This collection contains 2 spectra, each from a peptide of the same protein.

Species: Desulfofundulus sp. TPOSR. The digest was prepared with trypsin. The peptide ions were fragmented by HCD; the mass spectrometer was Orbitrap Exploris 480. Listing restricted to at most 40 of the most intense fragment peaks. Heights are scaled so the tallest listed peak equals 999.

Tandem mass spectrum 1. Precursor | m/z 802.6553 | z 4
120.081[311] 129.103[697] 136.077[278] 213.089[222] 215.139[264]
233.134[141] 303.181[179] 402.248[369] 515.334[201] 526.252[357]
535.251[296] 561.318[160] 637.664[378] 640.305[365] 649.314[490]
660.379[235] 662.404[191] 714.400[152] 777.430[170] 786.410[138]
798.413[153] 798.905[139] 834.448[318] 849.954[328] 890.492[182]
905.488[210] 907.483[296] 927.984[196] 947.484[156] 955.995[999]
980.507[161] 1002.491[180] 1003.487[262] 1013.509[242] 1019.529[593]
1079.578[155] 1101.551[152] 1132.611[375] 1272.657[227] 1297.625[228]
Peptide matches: {"ELAKHVM[Oxidation]EDLDPDFYQKINAGDFIVAGR": "99%"}
What each peak is:
immonium F: 120.08
immonium Y: 136.08
DP internal: 213.09
a2+: 215.14
y3+: 303.18
y4+: 402.25
y5+: 515.33
b9-H2O++: 526.25
b9++: 535.25
b5-H2O+: 561.32
y17+++: 637.66
b11-H2O++: 640.31
b11++: 649.31
b6-H2O+: 660.38
y6+: 662.40
y7+: 777.43
y8+: 834.45
y15++: 849.95
y9+: 905.49
y16++: 907.48
y17-NH3++: 947.48
y17++: 956.00
y10-NH3+: 1002.49
y18++: 1013.51
y10+: 1019.53
y11+: 1132.61
b11+: 1297.63

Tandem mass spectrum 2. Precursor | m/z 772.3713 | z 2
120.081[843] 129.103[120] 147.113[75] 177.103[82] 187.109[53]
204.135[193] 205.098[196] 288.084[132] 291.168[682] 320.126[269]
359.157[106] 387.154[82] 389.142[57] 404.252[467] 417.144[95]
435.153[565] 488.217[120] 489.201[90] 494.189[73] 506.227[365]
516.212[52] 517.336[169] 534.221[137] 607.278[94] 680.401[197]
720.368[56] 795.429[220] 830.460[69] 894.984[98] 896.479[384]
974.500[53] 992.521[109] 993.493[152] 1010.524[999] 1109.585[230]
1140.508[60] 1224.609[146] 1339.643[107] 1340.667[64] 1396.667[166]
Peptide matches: {"FGDDVNTDYIISGK": "99%"}
What each peak is:
immonium F: 120.08
y1-H2O+: 129.10
y1+: 147.11
a2+: 177.10
y2-NH3+: 187.11
y2+: 204.14
b2+: 205.10
GDD internal: 288.08
y3+: 291.17
b3+: 320.13
GDDV internal: 387.15
y4+: 404.25
b4-H2O+: 417.14
b4+: 435.15
NTDY internal: 494.19
a5+: 506.23
b5-H2O+: 516.21
y5+: 517.34
b5+: 534.22
y6+: 680.40
y7+: 795.43
y8+: 896.48
y9-NH3+: 993.49
y9+: 1010.52
y10+: 1109.59
y11+: 1224.61
y12+: 1339.64
y13+: 1396.67

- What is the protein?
  3-isopropylmalate dehydratase small subunit (leuD, A0A1M6IT39, Desulfofundulus thermosubterraneus).

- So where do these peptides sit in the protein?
  FGDDVNTDYIISGK (10-23), ELAKHVMEDLDPDFYQKINAGDFIVAGR (33-60).

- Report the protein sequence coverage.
  42 of 166 residues (25%).